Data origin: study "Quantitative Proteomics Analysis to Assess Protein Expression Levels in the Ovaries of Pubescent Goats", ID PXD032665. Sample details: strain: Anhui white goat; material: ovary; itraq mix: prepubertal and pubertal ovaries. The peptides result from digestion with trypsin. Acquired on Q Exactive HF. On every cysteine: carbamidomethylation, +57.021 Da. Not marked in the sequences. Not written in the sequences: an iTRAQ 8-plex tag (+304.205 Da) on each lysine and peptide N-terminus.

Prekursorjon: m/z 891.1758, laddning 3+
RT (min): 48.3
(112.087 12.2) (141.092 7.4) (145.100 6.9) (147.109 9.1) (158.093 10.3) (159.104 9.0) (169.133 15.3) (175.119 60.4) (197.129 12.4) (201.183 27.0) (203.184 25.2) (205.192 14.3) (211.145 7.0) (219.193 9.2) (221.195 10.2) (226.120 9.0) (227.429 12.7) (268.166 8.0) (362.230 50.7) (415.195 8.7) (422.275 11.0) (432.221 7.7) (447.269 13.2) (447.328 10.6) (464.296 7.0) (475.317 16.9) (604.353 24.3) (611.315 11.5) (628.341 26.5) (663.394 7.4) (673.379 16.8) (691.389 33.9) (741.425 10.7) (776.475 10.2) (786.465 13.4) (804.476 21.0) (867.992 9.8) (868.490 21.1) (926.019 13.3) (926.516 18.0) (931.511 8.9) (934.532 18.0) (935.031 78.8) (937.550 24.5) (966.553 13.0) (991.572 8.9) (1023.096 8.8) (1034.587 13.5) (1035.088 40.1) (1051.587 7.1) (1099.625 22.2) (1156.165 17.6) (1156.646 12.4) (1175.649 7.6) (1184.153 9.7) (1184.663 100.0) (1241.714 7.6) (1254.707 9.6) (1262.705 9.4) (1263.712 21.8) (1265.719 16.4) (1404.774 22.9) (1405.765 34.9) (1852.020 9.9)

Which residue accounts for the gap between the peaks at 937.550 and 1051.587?
Subtraction gives 114.037, which matches the residue mass of asparagine (N) (114.043).

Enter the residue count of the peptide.
It has 22 residues.

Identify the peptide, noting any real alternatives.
{"GLESLPPLRPQQNPVLPVAGER": "99%"}

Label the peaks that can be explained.
  112.087 R-NH3 immonium
  158.093 y1-NH3
  175.119 y1
  268.166 PVA internal
  362.230 b1
  415.195 y4-NH3
  432.221 y4
  447.328 a2
  464.296 PPLR internal
  475.317 b2
  604.353 b3
  611.315 y6-NH3
  628.341 y6
  663.394 a4
  673.379 b4-H2O
  691.389 b4
  741.425 y7
  786.465 b5-H2O
  804.476 b5
  867.992 b13++
  926.019 y17-NH3++
  926.516 y17-NH3++ isotope
  934.532 y17++
  937.550 y9
  1034.587 y19++
  1051.587 y10
  1156.165 b19++
  1404.774 y13
  1405.765 y13 isotope

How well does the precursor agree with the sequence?
Taking 891.1781 as the calculated m/z, the error equals -2.5 ppm.

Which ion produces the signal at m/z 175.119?
The identity of the m/z 175.119 peak is y1: the last residue (R), charge 1+.

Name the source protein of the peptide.
Methionine--tRNA ligase, cytoplasmic (MARS1, A0A8C2S5D8), residues 243 to 264.